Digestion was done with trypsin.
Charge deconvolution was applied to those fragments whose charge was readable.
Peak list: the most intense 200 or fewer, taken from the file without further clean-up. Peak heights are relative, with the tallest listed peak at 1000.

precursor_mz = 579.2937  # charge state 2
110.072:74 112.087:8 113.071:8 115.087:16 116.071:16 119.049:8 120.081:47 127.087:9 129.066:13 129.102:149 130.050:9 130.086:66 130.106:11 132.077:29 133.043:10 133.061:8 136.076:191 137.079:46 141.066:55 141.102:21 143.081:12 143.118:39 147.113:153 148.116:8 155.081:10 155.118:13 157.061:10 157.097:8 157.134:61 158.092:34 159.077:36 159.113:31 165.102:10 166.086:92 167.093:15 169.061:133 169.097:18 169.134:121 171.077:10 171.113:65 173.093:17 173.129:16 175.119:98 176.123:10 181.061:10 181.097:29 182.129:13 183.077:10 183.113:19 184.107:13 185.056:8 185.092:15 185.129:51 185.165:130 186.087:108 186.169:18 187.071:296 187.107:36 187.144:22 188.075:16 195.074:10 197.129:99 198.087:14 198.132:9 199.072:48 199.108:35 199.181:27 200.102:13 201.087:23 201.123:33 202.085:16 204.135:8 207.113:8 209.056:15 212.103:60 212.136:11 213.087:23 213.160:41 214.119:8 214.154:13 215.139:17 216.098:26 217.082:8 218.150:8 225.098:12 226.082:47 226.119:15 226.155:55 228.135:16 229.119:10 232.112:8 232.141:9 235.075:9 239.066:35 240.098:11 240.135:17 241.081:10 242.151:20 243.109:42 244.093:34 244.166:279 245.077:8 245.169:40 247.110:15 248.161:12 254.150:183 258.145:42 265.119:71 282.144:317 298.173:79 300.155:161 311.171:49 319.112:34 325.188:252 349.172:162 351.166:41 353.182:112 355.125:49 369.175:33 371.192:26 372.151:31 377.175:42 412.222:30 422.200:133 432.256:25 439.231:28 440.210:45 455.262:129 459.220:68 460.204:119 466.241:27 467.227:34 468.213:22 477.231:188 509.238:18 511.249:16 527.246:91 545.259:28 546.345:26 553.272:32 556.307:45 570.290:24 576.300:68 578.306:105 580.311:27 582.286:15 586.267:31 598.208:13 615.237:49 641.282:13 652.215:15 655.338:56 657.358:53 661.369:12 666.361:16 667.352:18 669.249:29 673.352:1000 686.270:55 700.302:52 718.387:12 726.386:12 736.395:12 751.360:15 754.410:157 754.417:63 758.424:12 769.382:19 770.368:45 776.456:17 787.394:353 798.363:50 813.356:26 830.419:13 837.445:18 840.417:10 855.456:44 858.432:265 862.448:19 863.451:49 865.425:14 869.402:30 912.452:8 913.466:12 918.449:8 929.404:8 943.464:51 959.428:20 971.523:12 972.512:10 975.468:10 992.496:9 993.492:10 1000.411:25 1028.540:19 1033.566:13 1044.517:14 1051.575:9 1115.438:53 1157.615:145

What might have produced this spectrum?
{"EGLANPVQSDK": "99%"}

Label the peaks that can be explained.
y1-H2O at 129.102, y1-NH3 at 130.086, y1-H2O isotope at 130.106, internal GL-CO at 143.118, y1 at 147.113, y1 isotope at 148.116, internal LA-CO at 157.134, internal AN-CO at 158.092, a2 at 159.077, b2-H2O at 169.061, internal PV-CO at 169.134, internal GL at 171.113, internal NP-CO at 184.107, internal LA at 185.129, internal AN at 186.087, b2 at 187.071, b2 isotope at 188.075, internal PV at 197.129, internal QS-H2O at 198.087, internal PV isotope at 198.132, internal NP at 212.103, internal QS at 216.098, internal VQ at 228.135, internal GLA at 242.151, b3-H2O at 282.144, b3 at 300.155, internal NPV at 311.171, internal PVQ at 325.188, y3 at 349.172, b4-H2O at 353.182, b4 at 371.192, internal PVQS at 412.222, internal NPVQ at 439.231, y4-H2O at 459.220, y4-NH3 at 460.204, b5-H2O at 467.227, b5-NH3 at 468.213, y4 at 477.231, internal PVQSD at 527.246, parent-H2O++ at 570.290, y5 at 576.300, b6 at 582.286, y6-H2O at 655.338, y6 at 673.352, y7-H2O at 769.382, y7-NH3 at 770.368, y7 at 787.394, y8-H2O at 840.417, y8 at 858.432, y9 at 971.523, y10 at 1028.540

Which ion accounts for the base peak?
The peak at m/z 673.352 is assigned to y6, which represents the last 6 residues (PVQSDK), charge 1+.

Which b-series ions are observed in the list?
b2, b3, b4 and b6.

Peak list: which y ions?
y1, y3, y4, y5, y6, y7, y8, y9 and y10.